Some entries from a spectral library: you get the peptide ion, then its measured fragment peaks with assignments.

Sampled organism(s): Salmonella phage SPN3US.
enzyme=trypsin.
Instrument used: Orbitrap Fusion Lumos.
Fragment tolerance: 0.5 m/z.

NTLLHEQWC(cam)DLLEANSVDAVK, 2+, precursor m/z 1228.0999
    130.15: 31.3
    147.08: 57.3 y1
    169.14: 37.9
    175.18: 30.0
    185.16: 28.4
    216.14: 59.5 b2
    226.15: 27.6
    228.22: 30.2 y2-18
    246.27: 53.9 y2
    266.92: 34.8
    301.23: 50.1 a3
    311.20: 36.7 b3-18
    316.22: 30.6
    317.27: 75.9 y3
    329.13: 97.5 b3
    340.26: 35.1
    355.20: 34.0
    373.30: 30.6
    395.15: 34.7
    432.32: 91.3 y4
    472.38: 29.0
    485.29: 29.6
    531.37: 40.6 y5
    551.41: 56.7
    579.31: 100.0 b5
    618.47: 54.7 y6
    649.36: 32.5
    680.31: 32.8
    705.82: 48.3
    708.30: 60.2 b6
    732.21: 32.8 y7
    755.25: 28.1
    803.36: 78.7 y8
    804.47: 29.1 y8 M+1
    826.67: 35.4
    836.56: 56.1 b7
    891.46: 30.2
    932.41: 31.4 y9
    1064.13: 28.7 y18(2+)
    1182.48: 28.5 b9
How sure: 99%

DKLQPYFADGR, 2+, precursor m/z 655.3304
    129.23: 19.5
    136.18: 3.7 Y immonium
    175.18: 4.9 y1
    185.22: 3.7
    197.22: 4.7
    209.16: 7.0
    226.23: 16.8 b2-18
    232.21: 28.6 y2
    242.27: 6.2
    244.20: 19.8 b2
    260.22: 3.8
    268.13: 4.6
    270.25: 6.2
    326.23: 5.6
    329.20: 5.4
    338.32: 3.7
    339.24: 17.8 b3-18
    340.25: 4.5
    355.18: 9.6
    357.25: 16.9 b3
    374.22: 5.8
    398.25: 5.4
    413.25: 4.3 y7(2+)
    418.25: 6.7 y4
    440.25: 4.3
    450.23: 3.8
    467.26: 3.8 b4-18
    468.27: 13.7 b4-17
    485.30: 10.4 b4
    542.29: 7.4
    565.32: 4.8
    637.42: 6.6
    646.57: 7.2 precursor-18(2+)
    728.36: 6.1
    825.37: 100.0 y7
    826.36: 10.7 y7 M+1
    866.38: 3.7
    936.43: 10.9 y8-17
    953.41: 19.2 y8
    1066.51: 16.0 y9
How sure: 99%

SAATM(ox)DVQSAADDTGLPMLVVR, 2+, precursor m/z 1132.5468
    175.18: 25.3 y1
    249.22: 9.0
    263.18: 10.7
    274.25: 23.8 y2
    313.16: 12.4 b4-18
    331.13: 9.7 b4
    362.13: 17.9
    364.15: 20.1
    373.21: 23.7 y3
    417.20: 10.5
    435.25: 22.5
    460.15: 12.8 b5-18
    463.44: 8.6
    465.33: 8.8
    486.28: 12.1 y4
    504.27: 9.2
    506.33: 10.0
    575.24: 17.0 b6-18
    593.34: 20.2 b6
    594.40: 8.2 b6 M+1
    628.28: 8.8
    646.41: 8.1
    664.36: 10.0 a7
    674.32: 17.7 b7-18
    692.31: 13.6 b7
    714.45: 100.0 y6
    715.42: 43.6 y6 M+1
    802.33: 8.4 b8-18
    884.59: 13.7 y8
    885.57: 12.1
    985.68: 25.1 y9
    986.55: 21.3
    1100.58: 16.1 y10
    1101.57: 11.3 y10 M+1
    1215.66: 13.4 y11
    1216.61: 13.0
    1286.59: 13.9 y12
    1287.71: 20.7
    1358.73: 12.4
    1445.69: 10.0
How sure: 99%

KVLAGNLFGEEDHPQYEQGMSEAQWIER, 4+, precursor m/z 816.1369
    104.09: 35.4 M immonium
    120.17: 33.6 F immonium
    129.25: 48.5
    136.09: 22.1 Y immonium
    159.08: 36.2 W immonium
    175.14: 56.1 y1
    185.19: 28.1
    199.16: 33.8
    200.12: 22.9
    217.09: 28.1
    304.27: 53.7 y2
    417.29: 62.8 y3
    603.37: 100.0 y4
    604.27: 46.5 y4 M+1
    648.21: 23.6
    696.47: 34.5 b7
    705.51: 28.3
    731.43: 66.5 y5
    732.42: 37.8 y5 M+1
    733.55: 38.5
    802.45: 80.1 y6
    803.44: 52.6 y6 M+1
    807.54: 34.8
    818.50: 44.7 b15(2+)
    819.32: 24.8
    886.17: 27.2
    900.58: 43.3 b9
    925.53: 24.5
    931.46: 34.5 y7
    960.90: 28.1
    964.63: 84.0 b17(2+)
    965.47: 45.9
    1018.44: 75.5 y8
    1019.48: 66.8
    1028.82: 43.1 b18(2+)
    1048.87: 26.2
    1049.61: 22.1
    1056.88: 29.4 b19(2+)
    1057.62: 86.0
    1123.04: 22.9
How sure: 99%